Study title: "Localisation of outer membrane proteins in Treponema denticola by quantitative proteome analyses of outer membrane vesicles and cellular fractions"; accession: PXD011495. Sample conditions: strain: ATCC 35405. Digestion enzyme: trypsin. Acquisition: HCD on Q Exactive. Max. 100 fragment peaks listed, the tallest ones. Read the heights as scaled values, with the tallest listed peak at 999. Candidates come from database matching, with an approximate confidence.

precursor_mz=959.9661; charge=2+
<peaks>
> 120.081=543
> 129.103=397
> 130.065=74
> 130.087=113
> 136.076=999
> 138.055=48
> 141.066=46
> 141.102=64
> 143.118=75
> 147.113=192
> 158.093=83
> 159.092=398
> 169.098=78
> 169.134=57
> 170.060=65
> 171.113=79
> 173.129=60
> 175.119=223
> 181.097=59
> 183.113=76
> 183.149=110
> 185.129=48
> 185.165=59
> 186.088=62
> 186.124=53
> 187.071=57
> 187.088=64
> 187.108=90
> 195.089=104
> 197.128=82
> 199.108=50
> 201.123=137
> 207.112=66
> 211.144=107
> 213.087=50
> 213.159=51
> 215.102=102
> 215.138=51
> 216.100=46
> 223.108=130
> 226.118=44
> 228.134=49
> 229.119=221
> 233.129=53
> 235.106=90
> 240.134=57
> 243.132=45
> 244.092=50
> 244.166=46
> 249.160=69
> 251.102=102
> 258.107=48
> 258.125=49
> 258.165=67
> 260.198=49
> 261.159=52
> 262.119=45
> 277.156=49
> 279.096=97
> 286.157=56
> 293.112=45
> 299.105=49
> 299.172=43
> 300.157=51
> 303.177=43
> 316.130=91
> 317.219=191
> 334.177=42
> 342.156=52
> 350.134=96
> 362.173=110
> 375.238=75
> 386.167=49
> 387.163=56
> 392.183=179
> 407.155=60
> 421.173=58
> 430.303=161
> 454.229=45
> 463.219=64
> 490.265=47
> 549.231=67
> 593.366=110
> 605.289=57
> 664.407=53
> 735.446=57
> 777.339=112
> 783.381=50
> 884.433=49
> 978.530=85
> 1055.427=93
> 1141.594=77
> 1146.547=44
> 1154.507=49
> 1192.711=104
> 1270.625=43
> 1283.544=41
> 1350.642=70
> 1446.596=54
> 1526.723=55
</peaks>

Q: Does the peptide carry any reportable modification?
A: No, nothing to report.

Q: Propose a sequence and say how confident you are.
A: LDYAWEYGADAAYIGLK 0.99

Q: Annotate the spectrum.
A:
147.113: y1
260.198: y2
317.219: y3
430.303: y4
593.366: y5
664.407: y6
735.446: y7
978.530: y10
1141.594: y11
1270.625: y12
229.119: b2
392.183: b3
463.219: b4
129.103: y1-H2O
130.087: y1-NH3
201.123: a2
244.092: internal-GAD
258.107: internal-ADA
334.177: internal-YIG
350.134: internal-DYA
407.155: internal-YGAD
421.173: internal-EYGA
136.076: Y immonium
159.092: W immonium

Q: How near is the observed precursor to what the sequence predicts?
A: Computed m/z 959.9647, giving +1.4 ppm error.

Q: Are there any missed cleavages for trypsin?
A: Zero missed sites.